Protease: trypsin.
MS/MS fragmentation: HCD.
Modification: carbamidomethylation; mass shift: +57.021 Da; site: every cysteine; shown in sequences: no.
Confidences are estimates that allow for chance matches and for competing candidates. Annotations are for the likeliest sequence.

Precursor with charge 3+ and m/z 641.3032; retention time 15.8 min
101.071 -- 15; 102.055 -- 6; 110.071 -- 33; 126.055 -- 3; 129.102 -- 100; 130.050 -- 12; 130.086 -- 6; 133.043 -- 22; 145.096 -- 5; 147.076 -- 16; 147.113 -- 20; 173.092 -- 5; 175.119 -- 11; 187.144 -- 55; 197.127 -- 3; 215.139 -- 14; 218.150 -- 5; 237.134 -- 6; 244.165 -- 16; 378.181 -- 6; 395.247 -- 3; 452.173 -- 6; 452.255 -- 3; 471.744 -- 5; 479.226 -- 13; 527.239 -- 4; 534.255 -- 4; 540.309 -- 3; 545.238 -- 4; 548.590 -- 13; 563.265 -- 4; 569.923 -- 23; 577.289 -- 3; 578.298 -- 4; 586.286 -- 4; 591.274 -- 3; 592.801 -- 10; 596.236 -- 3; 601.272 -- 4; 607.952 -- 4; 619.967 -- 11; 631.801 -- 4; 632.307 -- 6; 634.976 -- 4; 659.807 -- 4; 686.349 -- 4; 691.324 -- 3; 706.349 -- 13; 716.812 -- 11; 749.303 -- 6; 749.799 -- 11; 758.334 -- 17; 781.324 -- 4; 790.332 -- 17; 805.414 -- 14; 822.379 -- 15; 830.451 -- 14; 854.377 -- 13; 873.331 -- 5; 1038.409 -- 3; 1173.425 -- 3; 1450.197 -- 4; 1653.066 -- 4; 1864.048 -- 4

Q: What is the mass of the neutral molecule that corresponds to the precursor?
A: It is 1920.888 Da, since (m/z − 1.00728) × 3 gives that value.

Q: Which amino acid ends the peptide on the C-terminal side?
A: It is lysine (K).

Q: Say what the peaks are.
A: y1 +K at 147.113 | y2 +A at 218.150 | y3 +C at 378.181 | y4 +T at 479.226 | y5 +V at 578.298 | y6 +Q at 706.349 | y7 +V at 805.414 | y8^2 +H at 471.744 | y13^2 at 716.812 | y14^2 +M[Oxidation] at 790.332 | y15^2 +K at 854.377 | y15^3 at 569.923 | b2 +TL at 215.139 | y1-18 at 129.102 | y1-17 at 130.086 | y14-64^2 at 758.334 | y14-18^2 at 781.324 | y15-64^2 at 822.379 | b2-18 at 197.127 | a2 at 187.144 | precursor-64^3 at 619.967 | Imm-Q at 101.071 | Imm-H at 110.071 | Imm-C(cam) at 133.043

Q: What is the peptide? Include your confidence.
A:
* TLKM[Oxidation]DCSGAHVQVTCAK | 99%